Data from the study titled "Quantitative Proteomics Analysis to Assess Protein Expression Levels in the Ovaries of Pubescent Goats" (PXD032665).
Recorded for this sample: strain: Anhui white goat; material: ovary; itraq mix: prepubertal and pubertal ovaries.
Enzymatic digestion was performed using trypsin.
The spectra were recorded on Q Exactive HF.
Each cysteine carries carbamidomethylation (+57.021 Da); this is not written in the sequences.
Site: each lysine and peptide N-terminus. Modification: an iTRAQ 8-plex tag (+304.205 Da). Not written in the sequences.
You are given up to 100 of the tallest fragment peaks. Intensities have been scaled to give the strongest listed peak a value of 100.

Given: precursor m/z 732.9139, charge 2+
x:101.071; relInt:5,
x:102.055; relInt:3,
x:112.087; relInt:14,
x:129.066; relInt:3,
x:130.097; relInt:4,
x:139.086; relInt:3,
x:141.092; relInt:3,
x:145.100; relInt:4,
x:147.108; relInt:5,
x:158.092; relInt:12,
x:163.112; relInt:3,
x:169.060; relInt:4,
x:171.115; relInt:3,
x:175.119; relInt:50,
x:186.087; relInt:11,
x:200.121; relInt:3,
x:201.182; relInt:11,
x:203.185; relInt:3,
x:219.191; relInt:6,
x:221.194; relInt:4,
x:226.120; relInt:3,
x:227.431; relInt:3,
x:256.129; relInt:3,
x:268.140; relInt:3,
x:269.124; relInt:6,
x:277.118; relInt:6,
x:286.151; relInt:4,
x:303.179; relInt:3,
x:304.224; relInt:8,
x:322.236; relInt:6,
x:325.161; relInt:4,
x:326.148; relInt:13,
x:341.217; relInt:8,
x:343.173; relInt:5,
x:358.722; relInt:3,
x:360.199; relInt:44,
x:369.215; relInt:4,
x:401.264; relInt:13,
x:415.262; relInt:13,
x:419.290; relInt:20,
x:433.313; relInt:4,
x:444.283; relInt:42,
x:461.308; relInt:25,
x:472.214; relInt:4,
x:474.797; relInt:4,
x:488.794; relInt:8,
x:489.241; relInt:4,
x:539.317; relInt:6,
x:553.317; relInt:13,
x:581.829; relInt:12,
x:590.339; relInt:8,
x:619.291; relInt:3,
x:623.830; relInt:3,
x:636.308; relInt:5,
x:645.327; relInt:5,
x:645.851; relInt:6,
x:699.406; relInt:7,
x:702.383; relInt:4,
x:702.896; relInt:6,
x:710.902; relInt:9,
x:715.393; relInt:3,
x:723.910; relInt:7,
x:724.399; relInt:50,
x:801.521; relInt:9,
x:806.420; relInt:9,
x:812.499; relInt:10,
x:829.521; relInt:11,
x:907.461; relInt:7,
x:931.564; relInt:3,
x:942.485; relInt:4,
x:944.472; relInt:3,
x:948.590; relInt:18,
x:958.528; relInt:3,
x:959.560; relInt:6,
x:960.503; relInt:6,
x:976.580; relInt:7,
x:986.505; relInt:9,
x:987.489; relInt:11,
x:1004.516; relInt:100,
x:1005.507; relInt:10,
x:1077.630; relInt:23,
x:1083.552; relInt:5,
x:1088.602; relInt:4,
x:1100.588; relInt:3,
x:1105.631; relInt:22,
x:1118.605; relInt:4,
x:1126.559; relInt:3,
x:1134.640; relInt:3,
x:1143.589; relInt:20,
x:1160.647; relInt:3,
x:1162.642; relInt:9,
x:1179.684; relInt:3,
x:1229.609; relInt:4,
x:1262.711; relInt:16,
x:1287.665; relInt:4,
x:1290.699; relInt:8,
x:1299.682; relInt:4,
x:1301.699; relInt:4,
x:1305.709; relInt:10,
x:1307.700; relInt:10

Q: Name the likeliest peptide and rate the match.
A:
1) RPTGLFEGQR	confident, 99%

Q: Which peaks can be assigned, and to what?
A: y9 = 1004.516, y1 = 175.119, p-NH3 2+ = 724.399, y3 = 360.199, b1 = 461.308, a7 = 1077.630, b7 = 1105.631, a6 = 948.590, a9 = 1262.711, Imm-R-NH3 = 112.087, b5 2+ = 415.262, b7 2+ = 553.317, b8 2+ = 581.829, y1-NH3 = 158.092, y9-NH3 = 987.489, internal GQ = 186.087, b5 = 829.521, b5-NH3 = 812.499, a5 = 801.521, b8 = 1162.642, y7 = 806.420, y9-H2O = 986.505, b6 2+ = 488.794, b9 = 1290.699, b6 = 976.580, p-H2O 2+ = 723.910, b4-NH3 = 699.406, y8 = 907.461, b9 2+ = 645.851, internal FE = 277.118, b6-NH3 = 959.560, internal PTGLFE = 645.327, y3-NH3 = 343.173, y5 = 636.308, Imm-Q = 101.071, internal PTGL = 369.215, b7-NH3 = 1088.602, y4-NH3 = 472.214, y4 = 489.241, a1 = 433.313, y2-NH3 = 286.151, internal PTG = 256.129, y2 = 303.179, y5-NH3 = 619.291, Imm-E = 102.055

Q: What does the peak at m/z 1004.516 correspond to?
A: m/z 1004.516 is labelled y9, which refers to the last 9 residues (PTGLFEGQR), charge 1+.

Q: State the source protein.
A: Phosphoglucomutase 5 (PGM5, A0A452DT03), residues 29 to 38 (other genes whose proteins hold it: 1).